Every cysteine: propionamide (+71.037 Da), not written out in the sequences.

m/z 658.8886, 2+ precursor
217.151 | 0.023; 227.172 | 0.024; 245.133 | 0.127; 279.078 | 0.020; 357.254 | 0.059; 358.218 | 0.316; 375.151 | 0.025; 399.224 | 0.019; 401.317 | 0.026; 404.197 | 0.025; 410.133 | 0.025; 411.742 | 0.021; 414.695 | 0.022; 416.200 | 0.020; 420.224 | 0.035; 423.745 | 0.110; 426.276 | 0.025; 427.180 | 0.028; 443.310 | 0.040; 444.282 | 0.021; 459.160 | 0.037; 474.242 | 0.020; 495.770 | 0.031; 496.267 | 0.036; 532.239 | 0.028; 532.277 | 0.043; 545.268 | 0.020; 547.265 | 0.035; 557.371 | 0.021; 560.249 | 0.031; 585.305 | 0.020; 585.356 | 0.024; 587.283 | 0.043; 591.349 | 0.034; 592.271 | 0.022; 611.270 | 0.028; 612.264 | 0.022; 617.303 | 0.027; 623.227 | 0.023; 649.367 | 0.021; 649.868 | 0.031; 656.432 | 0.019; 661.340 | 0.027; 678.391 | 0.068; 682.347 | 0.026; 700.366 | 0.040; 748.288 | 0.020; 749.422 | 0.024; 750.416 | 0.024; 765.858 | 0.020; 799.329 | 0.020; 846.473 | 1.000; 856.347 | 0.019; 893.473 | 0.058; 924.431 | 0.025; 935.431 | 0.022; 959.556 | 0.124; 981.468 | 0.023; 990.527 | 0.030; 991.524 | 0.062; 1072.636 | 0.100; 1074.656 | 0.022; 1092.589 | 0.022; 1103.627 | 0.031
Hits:
1. MLLIPASFSPLK 99%
PTMs: none | Theoretical neutral mass: 1315.7574 Da | Mass error: +4.0 ppm | Intensity explained: 61% | Species: Homo sapiens | Neutral mass: 1315.763 Da | Specificity: one end was not made by the enzyme | Residues whose order the peaks leave open: M1-L2, P10-K12
Explained peaks:
- 245.133: b2
- 357.254: y3
- 358.218: b3
- 423.745: y8++
- 426.276: y4-H2O
- 444.282: y4
- 587.283: int. PASFSP
- 591.349: y5
- 649.868: prec-H2O++
- 678.391: y6
- 749.422: y7
- 846.473: y8
- 959.556: y9
- 1072.636: y10

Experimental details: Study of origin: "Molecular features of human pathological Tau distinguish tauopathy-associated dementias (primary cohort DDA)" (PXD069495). Organism(s): Homo sapiens. Experimental condition: material: cerebral cortex; clinical group: chronic traumatic encephalopathy; extract: sarkosyl-insoluble fraction. The enzyme used for digestion was trypsin. Spectra from timsTOF Pro.